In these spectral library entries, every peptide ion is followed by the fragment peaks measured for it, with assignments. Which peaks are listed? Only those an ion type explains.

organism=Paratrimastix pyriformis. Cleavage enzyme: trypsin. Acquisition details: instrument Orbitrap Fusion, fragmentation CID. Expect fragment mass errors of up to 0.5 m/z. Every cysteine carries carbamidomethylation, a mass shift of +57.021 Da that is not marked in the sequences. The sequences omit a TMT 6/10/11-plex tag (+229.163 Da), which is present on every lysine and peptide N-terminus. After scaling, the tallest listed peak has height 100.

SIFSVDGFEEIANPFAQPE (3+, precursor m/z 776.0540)
Mz 245.2 Int 80 (y2)
Mz 373.1 Int 21 (y3)
Mz 444.3 Int 35 (y4)
Mz 606.7 Int 9 (b9^2+)
Mz 670.8 Int 48 (b10^2+)
Mz 688.3 Int 29 (y6)
Mz 727.4 Int 100 (b11^2+)
Mz 753.9 Int 19 (b12-H2O^2+)
Mz 763.1 Int 89 (b12^2+)
Mz 802.5 Int 59 (y7)
Mz 803.5 Int 19 (y7 13C)
Mz 820.0 Int 22 (b13^2+)
Mz 860.4 Int 17 (b6-H2O)
Mz 873.4 Int 19 (y8)
Mz 878.6 Int 10 (b6)
Mz 942.0 Int 38 (b15^2+)
Mz 977.6 Int 84 (b16^2+)
Mz 986.3 Int 11 (y9)
Mz 1041.6 Int 53 (b17^2+)
Mz 1082.5 Int 21 (b8)
Mz 1083.3 Int 10 (b8 13C)
Mz 1211.6 Int 10 (b9)
Mz 1340.7 Int 12 (b10)
Mz 1453.8 Int 9 (b11)
Mz 1638.9 Int 52 (b13)
Mz 1639.9 Int 12 (b13 13C)
How sure: 0.99